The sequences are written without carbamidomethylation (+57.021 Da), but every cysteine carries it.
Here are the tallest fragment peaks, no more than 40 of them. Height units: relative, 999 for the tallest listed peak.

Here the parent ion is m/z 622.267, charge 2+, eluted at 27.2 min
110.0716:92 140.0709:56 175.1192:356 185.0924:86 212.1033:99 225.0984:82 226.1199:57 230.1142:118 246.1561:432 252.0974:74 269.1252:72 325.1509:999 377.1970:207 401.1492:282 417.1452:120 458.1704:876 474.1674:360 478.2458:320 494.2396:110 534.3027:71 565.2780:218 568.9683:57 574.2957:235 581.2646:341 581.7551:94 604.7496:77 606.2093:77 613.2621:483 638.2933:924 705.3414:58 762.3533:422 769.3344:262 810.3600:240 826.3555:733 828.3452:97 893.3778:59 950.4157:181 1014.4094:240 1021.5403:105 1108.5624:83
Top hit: QTGMGMGSTM(+15.99)AR (65%); alternatively QTGMGM(+15.99)GSTMAR (35%)
Protein: Solute carrier family 22 member 6 (SLC22A6, Q4U2R8) | Location: 455-466 | Organism: Homo sapiens | Precursor neutral mass: 1242.519 Da
Ions assigned (first sequence): 175.1192 is y1, 212.1033 is b2-H2O, 230.1142 is b2, 246.1561 is y2, 269.1252 is b3-H2O, 401.1492 is b4-NH3, 458.1704 is b5-NH3, 494.2396 is y4, 574.2957 is y6-CH4SO, 613.2621 is prec-H2O²⁺, 638.2933 is y6, 762.3533 is y8-CH4SO, 769.3344 is y7, 826.3555 is y8, 950.4157 is y10-CH4SO, 1014.4094 is y10

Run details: Derived from Homo sapiens. Peptides were produced with trypsin as the protease. The fragmentation method was HCD.